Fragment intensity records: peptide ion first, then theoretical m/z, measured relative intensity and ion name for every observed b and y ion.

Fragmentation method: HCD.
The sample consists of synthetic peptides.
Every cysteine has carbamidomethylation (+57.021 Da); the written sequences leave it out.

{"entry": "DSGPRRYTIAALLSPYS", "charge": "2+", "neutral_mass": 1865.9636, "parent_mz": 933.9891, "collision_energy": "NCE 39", "mz": [203.066, 269.113, 366.166, 453.198, 467.230, 513.242, 523.773, 559.291, 594.810, 651.352, 669.343, 707.894, 751.410, 799.936, 804.449, 832.960, 876.476, 881.468, 1046.538, 1117.575, 1188.612, 1301.696, 1354.737, 1414.780], "int": [2, 64, 100, 28, 9, 8, 9, 37, 86, 63, 3, 28, 19, 6, 2, 13, 56, 6, 2, 3, 6, 6, 3, 3], "assignment": ["b2", "y2", "y3", "y4", "b8^2", "b5", "b9^2", "b10^2", "b11^2", "b12^2", "b6", "b13^2", "b14^2", "b15^2", "y14^2", "y15^2", "y16^2", "b16^2", "b9", "b10", "b11", "b12", "y12", "b13"]}

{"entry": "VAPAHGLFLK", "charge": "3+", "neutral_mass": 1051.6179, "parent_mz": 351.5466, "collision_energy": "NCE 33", "mz": [147.113, 171.113, 204.136, 238.634, 260.197, 339.203, 357.719, 393.237, 407.265, 441.763, 476.262, 520.349, 577.371, 714.430, 785.467, 882.520], "int": [100, 53, 2, 3, 47, 2, 88, 30, 31, 41, 59, 13, 71, 49, 40, 4], "assignment": ["y1", "b2", "y3^2", "b5^2", "y2", "b4", "y6^2", "y7^2", "y3", "y8^2", "b5", "y4", "y5", "y6", "y7", "y8"]}

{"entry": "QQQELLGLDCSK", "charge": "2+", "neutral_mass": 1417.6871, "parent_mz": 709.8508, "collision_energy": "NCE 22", "mz": [257.124, 509.202, 514.226, 679.308, 792.392, 905.476, 1034.519, 1162.577], "int": [10, 30, 20, 100, 50, 60, 10, 20], "assignment": ["b2", "y4", "b4", "y6", "y7", "y8", "y9", "y10"]}

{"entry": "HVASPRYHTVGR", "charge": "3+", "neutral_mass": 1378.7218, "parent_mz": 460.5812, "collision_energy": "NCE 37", "mz": [175.119, 232.140, 237.135, 285.161, 308.172, 324.682, 331.209, 395.204, 406.214, 432.257, 493.270, 536.786, 569.315, 572.305, 621.839, 732.379, 811.421], "int": [23, 7, 33, 3, 2, 2, 4, 3, 2, 11, 13, 10, 15, 100, 72, 18, 2], "assignment": ["y1", "y2", "b2", "y5^2", "b3", "b6^2", "y3", "b4", "b7^2", "y4", "y8^2", "y9^2", "y5", "y10^2", "y11^2", "y6", "b7"]}

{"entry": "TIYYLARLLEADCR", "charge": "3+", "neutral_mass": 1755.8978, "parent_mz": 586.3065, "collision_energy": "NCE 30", "mz": [175.119, 215.139, 335.150, 378.202, 521.214, 552.285, 608.827, 650.256, 690.359, 771.890, 828.432, 876.424], "int": [3, 14, 19, 2, 3, 4, 13, 3, 24, 100, 4, 1], "assignment": ["y1", "b2", "y2", "b3", "y4", "y9^2", "y10^2", "y5", "y11^2", "y12^2", "y13^2", "y7"]}